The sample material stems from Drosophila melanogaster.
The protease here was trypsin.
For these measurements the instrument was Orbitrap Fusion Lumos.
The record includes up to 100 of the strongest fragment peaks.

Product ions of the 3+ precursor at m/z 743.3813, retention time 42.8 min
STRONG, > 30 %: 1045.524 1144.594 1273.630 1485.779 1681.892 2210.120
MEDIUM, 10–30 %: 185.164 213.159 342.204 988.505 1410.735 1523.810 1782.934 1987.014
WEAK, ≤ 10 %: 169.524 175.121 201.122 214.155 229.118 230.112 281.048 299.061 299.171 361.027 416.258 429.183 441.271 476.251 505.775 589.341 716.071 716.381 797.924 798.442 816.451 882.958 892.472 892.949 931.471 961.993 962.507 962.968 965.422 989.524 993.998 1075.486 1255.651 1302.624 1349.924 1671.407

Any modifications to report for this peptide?
Yes. What should be reported: oxidation on M4.

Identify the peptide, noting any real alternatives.
QLGM(+15.99)TSAISLAEPRPEDLQR
P(correct): 99%
Next best: none

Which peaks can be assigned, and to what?
y1 175.121 | a2 214.155 | b3 299.171 | y3 416.258 | b4-NH3 429.183 | y8^2 505.775 | y14^2 797.924 | y16-H2O^2 882.958 | y18-CH4SO^2 961.993 | y18^2 993.998 | y12 1410.735 | y13 1523.810 | y15 1681.892 | y16 1782.934 | y18 1987.014

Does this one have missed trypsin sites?
Count: 0.

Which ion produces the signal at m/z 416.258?
It is y3 at m/z 416.258: the last 3 residues (LQR), charge 1+.

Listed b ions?
b3.

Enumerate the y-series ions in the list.
y1, y3, y8, y12, y13, y14, y15, y16 and y18.